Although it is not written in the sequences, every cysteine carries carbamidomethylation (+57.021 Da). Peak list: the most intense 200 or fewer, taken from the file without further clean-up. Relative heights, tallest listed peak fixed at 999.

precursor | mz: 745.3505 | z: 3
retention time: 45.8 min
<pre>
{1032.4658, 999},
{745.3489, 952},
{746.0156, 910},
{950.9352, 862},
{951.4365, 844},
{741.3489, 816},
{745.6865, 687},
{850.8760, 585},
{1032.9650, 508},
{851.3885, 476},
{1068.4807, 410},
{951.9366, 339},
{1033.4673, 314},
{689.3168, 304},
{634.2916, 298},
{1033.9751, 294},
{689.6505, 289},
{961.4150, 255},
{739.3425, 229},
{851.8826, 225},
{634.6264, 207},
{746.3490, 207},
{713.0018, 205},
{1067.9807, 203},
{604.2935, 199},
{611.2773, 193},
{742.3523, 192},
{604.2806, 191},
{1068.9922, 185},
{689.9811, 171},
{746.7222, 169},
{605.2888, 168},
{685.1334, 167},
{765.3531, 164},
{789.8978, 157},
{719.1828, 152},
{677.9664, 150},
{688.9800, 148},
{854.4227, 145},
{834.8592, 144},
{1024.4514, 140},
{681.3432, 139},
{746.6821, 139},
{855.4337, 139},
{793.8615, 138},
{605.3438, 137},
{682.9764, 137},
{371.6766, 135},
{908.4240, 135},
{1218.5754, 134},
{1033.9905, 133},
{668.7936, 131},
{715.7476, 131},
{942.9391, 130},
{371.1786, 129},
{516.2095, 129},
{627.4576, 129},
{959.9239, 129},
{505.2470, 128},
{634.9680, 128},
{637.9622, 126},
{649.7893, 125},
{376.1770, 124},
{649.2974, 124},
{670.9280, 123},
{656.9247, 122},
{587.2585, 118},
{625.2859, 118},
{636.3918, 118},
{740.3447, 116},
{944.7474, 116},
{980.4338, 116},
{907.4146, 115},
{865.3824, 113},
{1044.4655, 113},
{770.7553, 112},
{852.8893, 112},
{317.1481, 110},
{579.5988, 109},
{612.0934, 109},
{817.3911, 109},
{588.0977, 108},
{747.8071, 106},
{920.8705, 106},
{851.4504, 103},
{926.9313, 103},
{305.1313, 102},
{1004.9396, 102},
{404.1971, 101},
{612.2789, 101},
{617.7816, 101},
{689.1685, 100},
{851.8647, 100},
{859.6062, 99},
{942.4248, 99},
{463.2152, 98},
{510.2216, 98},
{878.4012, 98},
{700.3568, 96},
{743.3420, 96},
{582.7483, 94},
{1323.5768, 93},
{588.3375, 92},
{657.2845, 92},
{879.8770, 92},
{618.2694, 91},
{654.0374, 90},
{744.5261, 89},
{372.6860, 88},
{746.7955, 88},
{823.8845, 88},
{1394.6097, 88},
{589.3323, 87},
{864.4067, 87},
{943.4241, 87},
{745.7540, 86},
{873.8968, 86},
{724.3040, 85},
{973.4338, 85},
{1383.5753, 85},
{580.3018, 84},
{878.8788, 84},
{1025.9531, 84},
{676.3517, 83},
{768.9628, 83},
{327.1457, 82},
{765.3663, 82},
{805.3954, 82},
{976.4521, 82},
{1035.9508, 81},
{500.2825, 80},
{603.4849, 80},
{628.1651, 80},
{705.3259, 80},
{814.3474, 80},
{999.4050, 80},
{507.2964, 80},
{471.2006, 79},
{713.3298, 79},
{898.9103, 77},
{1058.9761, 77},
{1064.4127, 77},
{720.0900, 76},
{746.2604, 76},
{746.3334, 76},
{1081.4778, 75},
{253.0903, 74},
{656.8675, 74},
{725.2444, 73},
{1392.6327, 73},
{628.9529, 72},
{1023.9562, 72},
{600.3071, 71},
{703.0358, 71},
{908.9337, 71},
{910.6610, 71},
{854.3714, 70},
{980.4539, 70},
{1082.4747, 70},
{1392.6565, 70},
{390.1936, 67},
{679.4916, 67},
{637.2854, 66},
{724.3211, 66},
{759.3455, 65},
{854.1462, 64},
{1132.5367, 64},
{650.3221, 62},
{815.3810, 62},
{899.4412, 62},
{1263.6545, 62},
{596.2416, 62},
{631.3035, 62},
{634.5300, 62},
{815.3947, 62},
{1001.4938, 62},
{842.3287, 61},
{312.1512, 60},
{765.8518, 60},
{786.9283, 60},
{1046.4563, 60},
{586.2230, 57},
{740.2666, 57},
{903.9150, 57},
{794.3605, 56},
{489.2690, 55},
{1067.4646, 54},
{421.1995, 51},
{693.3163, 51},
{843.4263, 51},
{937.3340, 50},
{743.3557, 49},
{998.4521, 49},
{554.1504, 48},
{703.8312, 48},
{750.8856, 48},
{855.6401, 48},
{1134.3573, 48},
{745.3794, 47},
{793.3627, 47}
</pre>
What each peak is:
390.1936 y3 +NEK
489.2690 y4 +V
604.2935 y5 +D
741.3489 y6 +H
371.1786 y6^2
854.4227 y7 +I
1001.4938 y8 +F
1392.6327 y11 +EFN[Deamidated]
765.3531 y12^2 +H
793.8615 y13^2 +G
850.8760 y14^2 +N
907.4146 y15^2 +L
950.9352 y16^2 +S
634.2916 y16^3
1032.4658 y17^2 +Y
1067.9807 y18^2 +A
421.1995 b4
1044.4655 b18^2
587.2585 y5-NH3
724.3211 y6-NH3
898.9103 y15-NH3^2
942.4248 y16-NH3^2
1023.9562 y17-NH3^2
1058.9761 y18-H2O^2
631.3035 b6-NH3
864.4067 b15-H2O^2
1035.9508 b18-NH3^2
739.3425 prec-H2O^3
745.3489 prec^3
634.6264 y16^3+i
742.3523 y6+i
743.3557 y6+2i
745.6865 prec^3+i
746.0156 prec^3+2i
746.3490 prec^3+3i
765.8518 y12^2+i
794.3605 y13^2+i
855.4337 y7+i
951.4365 y16^2+i
951.9366 y16^2+2i
1024.4514 y17-NH3^2+i
1032.9650 y17^2+i
1033.4673 y17^2+2i
1033.9751 y17^2+3i
1068.4807 y18^2+i
Peptide matches:
1. VAYSLNGHEFN[Deamidated]FIHDVNEK	70%
2. VAYSLN[Deamidated]GHEFNFIHDVNEK	15%
Measured neutral mass: 2233.030 Da

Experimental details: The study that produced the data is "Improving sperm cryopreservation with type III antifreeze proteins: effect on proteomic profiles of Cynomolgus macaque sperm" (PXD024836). The sample: organism: Macaca fascicularis; material: sperm. Digestion protease: trypsin. Which instrument? timsTOF Pro.